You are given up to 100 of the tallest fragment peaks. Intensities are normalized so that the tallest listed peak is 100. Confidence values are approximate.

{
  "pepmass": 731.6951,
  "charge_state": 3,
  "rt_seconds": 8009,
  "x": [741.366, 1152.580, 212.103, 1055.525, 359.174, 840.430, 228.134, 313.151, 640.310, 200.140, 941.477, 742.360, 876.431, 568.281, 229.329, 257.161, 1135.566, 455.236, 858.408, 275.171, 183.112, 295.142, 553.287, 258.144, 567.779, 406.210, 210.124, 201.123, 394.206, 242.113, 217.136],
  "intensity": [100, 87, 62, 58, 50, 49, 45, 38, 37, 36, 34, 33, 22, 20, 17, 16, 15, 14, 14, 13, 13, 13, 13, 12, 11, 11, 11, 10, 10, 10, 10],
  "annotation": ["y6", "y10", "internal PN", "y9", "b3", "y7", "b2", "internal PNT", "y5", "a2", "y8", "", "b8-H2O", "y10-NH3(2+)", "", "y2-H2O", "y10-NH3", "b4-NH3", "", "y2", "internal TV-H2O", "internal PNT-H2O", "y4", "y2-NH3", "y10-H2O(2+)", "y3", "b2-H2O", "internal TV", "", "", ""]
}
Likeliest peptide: QVMLYSATFPNTVTSFMQK 99%
Modified residues: none; Precursor mass error: -0.5 ppm; Explained intensity: 89%; Bonds covered: 11 of 18; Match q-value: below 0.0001; Observed mass: 2192.063 Da; Residues whose order the peaks leave open: Q1-V2, L4-F9, Q18-K19

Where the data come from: The specimen is from Caenorhabditis elegans. The sample was digested using trypsin. Recorded with HCD fragmentation (instrument: Q Exactive HF).